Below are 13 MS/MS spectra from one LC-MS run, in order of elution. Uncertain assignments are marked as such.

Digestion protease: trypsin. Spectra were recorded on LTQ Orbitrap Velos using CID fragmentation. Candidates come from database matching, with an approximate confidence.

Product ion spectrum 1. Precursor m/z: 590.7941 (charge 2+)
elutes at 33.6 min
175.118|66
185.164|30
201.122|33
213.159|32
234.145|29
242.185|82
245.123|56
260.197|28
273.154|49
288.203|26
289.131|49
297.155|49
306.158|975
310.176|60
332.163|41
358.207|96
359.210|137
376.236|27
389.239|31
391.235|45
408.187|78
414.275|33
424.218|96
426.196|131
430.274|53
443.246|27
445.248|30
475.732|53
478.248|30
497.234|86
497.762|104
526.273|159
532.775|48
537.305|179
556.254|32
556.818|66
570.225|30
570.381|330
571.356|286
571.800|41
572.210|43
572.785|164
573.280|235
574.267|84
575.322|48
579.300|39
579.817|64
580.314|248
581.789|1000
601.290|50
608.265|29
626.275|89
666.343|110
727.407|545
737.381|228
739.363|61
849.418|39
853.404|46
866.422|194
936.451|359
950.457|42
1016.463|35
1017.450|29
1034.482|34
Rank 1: EGKEAELNYK (secure)
Bonds covered: 9 of 9
Peak annotations: 297.155 b3-H2O, 310.176 y2, 424.218 y3, 426.196 b4-H2O, 497.234 b5-H2O, 497.762 y8^2, 526.273 y9^2, 537.305 y4, 581.789 precursor-H2O^2, 626.275 b6-H2O, 666.343 y5, 737.381 y6, 739.363 b7-H2O, 853.404 b8-H2O, 866.422 y7, 1016.463 b9-H2O, 1017.450 b9-NH3, 1034.482 b9

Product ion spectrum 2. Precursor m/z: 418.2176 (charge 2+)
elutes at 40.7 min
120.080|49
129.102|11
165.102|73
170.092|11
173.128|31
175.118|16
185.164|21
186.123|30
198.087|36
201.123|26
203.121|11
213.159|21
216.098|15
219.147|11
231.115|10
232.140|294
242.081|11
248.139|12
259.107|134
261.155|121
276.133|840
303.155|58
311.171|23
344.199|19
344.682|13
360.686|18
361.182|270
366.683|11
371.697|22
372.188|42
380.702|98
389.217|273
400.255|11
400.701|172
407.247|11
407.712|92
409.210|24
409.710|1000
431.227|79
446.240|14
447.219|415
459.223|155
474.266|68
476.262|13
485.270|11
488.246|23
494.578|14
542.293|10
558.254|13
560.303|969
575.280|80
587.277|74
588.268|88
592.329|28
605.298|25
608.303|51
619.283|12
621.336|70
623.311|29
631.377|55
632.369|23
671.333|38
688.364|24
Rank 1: FQIGEGKG (probable)
Bonds covered: 6 of 7
Peak annotations: 120.080 immonium F, 186.123 y2-H2O, 248.139 a2, 259.107 b2-NH3, 261.155 y3, 276.133 b2, 344.682 y7^2, 371.697 b7-H2O^2, 372.188 b3-NH3, 380.702 b7^2, 389.217 b3, 409.210 precursor-H2O^2, 446.240 b4, 447.219 y5, 542.293 y6-H2O, 558.254 b5-NH3, 560.303 y6, 575.280 b5, 671.333 y7-NH3, 688.364 y7

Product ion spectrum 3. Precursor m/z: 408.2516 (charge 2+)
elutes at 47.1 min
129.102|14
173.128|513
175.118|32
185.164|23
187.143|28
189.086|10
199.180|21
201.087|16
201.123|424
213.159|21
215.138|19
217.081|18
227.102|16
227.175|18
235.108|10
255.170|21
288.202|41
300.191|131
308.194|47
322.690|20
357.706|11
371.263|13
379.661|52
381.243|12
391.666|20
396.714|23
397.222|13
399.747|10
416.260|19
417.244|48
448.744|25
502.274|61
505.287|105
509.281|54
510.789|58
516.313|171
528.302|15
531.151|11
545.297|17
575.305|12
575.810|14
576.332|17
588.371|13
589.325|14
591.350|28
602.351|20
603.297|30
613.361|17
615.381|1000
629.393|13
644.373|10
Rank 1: TVVVEIR (favoured)
Peak annotations: 173.128 a2, 175.118 y1, 201.123 b2, 288.202 y2, 300.191 b3, 308.194 y5^2, 417.244 y3, 516.313 y4, 528.302 b5, 615.381 y5

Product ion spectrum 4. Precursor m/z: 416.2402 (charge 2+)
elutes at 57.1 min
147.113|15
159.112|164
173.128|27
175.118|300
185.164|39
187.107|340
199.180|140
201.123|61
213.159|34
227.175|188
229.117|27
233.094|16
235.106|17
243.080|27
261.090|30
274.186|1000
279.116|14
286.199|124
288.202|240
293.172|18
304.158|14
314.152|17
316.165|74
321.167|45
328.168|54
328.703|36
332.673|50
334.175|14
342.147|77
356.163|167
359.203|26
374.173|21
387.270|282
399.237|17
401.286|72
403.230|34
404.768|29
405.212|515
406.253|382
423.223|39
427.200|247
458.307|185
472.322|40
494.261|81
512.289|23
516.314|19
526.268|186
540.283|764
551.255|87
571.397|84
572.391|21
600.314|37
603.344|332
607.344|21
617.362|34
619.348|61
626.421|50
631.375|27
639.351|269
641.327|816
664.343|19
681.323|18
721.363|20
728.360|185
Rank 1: EMIALVR (uncertain)
Peak annotations: 175.118 y1, 185.164 int LV-CO, 213.159 int LV, 233.094 a2, 243.080 b2-H2O, 261.090 b2, 274.186 y2, 286.199 y5^2, 356.163 b3-H2O, 374.173 b3, 387.270 y3, 427.200 b4-H2O, 458.307 y4, 540.283 b5-H2O, 571.397 y5, 639.351 b6-H2O

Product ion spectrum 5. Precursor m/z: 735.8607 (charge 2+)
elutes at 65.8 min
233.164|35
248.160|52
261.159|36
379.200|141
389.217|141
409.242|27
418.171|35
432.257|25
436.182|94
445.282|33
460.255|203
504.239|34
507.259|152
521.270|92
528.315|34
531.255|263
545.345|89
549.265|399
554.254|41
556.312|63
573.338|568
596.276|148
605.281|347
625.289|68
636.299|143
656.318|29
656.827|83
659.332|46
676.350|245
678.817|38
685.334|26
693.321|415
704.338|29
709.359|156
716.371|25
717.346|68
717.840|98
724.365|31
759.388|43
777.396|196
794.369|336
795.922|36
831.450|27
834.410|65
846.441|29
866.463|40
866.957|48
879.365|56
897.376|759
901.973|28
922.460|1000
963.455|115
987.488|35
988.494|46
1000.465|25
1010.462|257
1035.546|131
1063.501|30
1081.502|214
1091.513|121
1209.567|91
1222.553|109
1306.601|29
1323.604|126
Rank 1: ASGGYIPSLAEYSR (favoured)
Peak annotations: 418.171 b5-H2O, 436.182 b5, 521.270 a6, 531.255 b6-H2O, 549.265 b6, 554.254 y4, 625.289 y5, 656.827 y12^2, 846.441 b9, 922.460 y8, 1035.546 y9, 1209.567 b12

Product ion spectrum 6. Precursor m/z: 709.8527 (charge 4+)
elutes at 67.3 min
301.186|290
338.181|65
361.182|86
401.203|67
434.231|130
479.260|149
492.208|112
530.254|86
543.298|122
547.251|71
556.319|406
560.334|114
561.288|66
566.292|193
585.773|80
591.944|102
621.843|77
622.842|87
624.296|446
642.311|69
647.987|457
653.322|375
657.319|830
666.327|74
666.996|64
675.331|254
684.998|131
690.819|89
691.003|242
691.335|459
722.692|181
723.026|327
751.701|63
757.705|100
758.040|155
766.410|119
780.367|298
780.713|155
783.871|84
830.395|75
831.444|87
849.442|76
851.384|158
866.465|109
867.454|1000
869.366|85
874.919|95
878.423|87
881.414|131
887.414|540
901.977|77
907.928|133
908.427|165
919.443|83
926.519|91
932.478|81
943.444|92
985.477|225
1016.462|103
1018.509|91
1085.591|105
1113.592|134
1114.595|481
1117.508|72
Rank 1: VGDKAPDFTLEDQDKNPVTLSSFQGK (probable)
Bonds covered: 9 of 25
Peak annotations: 434.231 y8^2, 479.260 y4, 566.292 y5, 591.944 b16^3, 624.296 b17^3, 653.322 y6, 657.319 b18^3, 691.003 b19^3, 691.335 b19^3 isotope, 757.705 b21^3, 758.040 b21^3 isotope, 766.410 y7, 830.395 b8, 849.442 y8-H2O, 867.454 y8, 878.423 b24^3, 887.414 b16^2, 985.477 b18^2

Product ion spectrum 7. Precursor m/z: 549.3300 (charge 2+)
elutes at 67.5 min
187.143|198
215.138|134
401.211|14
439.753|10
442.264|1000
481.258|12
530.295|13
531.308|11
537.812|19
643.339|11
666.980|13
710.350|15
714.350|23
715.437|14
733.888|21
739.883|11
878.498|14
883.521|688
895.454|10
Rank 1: TIPDNLIALK (outside chance)
Peak annotations: 187.143 a2, 215.138 b2, 442.264 y8^2, 883.521 y8

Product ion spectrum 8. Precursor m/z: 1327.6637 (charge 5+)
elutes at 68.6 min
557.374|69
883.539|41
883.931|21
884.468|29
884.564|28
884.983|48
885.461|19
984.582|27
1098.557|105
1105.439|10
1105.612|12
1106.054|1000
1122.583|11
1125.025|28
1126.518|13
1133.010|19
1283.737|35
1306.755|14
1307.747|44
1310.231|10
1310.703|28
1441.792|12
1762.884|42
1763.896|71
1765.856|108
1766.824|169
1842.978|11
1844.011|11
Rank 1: not identified

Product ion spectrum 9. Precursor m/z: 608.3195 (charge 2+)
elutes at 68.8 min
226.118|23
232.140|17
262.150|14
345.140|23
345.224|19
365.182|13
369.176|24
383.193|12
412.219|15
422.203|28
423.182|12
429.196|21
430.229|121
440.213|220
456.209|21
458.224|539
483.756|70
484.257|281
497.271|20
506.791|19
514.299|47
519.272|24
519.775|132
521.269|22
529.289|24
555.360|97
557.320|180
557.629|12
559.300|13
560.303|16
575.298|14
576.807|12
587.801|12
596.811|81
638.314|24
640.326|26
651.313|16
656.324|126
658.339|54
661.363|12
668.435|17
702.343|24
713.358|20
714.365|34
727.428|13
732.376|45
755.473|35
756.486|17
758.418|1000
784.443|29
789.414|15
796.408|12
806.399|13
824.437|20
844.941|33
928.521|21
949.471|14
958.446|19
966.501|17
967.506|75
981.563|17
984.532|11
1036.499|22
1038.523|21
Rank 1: ASEGIPFPLER (probable)
Bonds covered: 6 of 10
Peak annotations: 345.140 b4, 430.229 a5, 440.213 b5-H2O, 458.224 b5, 497.271 y4-NH3, 514.299 y4, 529.289 y9^2, 661.363 y5, 702.343 b7, 758.418 y6, 928.521 y8

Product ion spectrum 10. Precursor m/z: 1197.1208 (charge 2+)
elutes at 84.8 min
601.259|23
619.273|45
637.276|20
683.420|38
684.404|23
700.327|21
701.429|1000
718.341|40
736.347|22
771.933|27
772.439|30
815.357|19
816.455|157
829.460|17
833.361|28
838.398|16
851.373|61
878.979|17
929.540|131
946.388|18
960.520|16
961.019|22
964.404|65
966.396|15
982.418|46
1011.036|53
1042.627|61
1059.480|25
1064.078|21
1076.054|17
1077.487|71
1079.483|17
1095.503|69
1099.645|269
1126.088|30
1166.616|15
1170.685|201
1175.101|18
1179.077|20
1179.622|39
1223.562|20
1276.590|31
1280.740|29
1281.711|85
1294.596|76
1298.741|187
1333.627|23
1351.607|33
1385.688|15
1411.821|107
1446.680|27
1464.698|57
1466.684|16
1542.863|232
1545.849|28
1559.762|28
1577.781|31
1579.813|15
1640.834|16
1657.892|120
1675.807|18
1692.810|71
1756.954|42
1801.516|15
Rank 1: unknown

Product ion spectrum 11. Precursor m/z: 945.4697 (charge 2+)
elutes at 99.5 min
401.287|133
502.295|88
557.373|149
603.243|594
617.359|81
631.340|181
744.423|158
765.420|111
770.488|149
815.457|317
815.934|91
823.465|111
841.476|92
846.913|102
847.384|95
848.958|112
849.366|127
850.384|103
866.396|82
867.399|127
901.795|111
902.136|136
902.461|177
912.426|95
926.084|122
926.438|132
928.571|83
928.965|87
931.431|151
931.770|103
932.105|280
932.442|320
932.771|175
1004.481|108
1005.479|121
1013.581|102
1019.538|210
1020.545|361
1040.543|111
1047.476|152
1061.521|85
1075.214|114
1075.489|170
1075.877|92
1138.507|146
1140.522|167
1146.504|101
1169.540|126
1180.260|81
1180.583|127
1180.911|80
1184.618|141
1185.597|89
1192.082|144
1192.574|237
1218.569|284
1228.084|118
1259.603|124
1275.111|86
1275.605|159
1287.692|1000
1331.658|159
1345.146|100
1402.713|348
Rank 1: MENLDPFDIALEQLNK (probable)
Bonds covered: 6 of 15
Peak annotations: 502.295 y4, 603.243 b5, 631.340 y5, 744.423 y6, 815.457 y7, 1047.476 a9, 1075.489 b9, 1146.504 b10, 1259.603 b11, 1287.692 y11, 1402.713 y12

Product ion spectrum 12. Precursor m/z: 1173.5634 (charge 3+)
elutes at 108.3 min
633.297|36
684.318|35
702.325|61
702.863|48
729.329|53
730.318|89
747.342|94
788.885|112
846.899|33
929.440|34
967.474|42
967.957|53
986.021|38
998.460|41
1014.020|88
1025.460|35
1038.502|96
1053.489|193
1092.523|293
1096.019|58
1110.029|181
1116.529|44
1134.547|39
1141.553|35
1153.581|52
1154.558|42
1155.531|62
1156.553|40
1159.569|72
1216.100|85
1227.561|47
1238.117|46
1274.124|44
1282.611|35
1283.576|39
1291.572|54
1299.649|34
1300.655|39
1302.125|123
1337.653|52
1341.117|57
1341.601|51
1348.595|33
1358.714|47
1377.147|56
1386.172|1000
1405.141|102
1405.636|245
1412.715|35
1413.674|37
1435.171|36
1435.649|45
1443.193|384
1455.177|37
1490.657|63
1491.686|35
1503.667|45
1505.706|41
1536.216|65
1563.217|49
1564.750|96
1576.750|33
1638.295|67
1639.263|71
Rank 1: no confident match

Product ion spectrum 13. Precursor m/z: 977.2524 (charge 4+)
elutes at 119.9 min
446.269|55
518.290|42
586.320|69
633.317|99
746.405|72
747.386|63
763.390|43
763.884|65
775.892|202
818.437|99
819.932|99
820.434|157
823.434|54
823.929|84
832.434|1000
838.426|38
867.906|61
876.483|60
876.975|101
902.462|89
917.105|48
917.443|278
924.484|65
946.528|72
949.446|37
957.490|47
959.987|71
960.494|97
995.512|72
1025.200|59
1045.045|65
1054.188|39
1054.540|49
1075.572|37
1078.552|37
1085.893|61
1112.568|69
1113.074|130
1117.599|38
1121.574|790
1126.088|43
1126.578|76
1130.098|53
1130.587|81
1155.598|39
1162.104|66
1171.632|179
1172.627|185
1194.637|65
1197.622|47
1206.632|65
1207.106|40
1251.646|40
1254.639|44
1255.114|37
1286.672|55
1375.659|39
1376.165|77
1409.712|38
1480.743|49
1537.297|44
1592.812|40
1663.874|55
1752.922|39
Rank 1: unidentified